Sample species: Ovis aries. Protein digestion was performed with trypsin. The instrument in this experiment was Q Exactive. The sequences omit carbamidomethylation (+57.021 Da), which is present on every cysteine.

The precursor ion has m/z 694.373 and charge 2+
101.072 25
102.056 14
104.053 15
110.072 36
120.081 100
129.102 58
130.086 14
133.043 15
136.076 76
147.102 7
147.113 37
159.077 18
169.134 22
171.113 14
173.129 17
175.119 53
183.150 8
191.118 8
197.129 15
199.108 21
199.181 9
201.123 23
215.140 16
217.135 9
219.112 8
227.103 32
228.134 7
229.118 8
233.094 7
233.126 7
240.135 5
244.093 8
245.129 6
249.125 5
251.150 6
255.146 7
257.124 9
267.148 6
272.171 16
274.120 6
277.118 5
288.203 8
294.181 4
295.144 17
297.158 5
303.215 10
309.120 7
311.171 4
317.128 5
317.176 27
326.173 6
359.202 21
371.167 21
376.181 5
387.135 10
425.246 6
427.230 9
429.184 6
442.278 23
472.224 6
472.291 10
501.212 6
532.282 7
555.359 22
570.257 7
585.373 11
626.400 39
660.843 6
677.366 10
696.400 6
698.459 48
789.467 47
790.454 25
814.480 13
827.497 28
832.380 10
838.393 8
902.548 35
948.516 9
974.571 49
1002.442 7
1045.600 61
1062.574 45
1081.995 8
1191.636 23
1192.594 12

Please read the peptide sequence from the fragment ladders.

Precursor m/z = 694.373, charge = 2+, neutral mass = 1386.731 Da.

y series | from C-terminus | start H2O + H+ (19.018):
y1 175.119: +156.101 = R
y2 288.203: +113.084 = L/I
y4 442.278: +154.075 = a gap (could be G + P, in either order)
y5 555.359: +113.081 = L/I
y6 626.400: +71.041 = A
y7 789.467: +163.067 = Y
y8 902.548: +113.081 = L/I
y9 1062.574: +160.026 = C(+57.02)
Between the last y ion and the whole peptide (MH+): 325.16 = an unresolved gap

b series, N-terminal end first, starting from the mass of a proton (1.007):
b2 197.129: +196.122 = a gap (could be P + V, in either order)
b3 326.173: +129.044 = E

From these steps alone: <196.122>ECLYAL<154.075>LR. Any L could be I.

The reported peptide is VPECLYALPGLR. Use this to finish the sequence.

196.122: VP, 196.121 by calculation
154.075: PG, 154.074 by calculation
Its calculated mass is 1386.733 Da, and the precursor gives 1386.731.

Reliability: 99%
Peak assignments: {"102.06": "Imm-E", "133.04": "Imm-C(cam)", "136.08": "Imm-Y", "169.13": "a2", "175.12": "y1", "197.13": "b2", "288.20": "y2", "326.17": "b3", "387.14": "internal PEC", "425.25": "y4-NH3", "442.28": "y4", "555.36": "y5", "626.40": "y6", "789.47": "y7", "902.55": "y8", "1062.57": "y9"}
Probable co-eluting peptide: ASGQAFELILSPR, charge 2, m/z 694.88; its peaks: b2 159.08, y2 272.17, y3 359.20, y4 472.29, y5 585.37, y6 698.46, y7 827.50, y8 974.57, y9 1045.60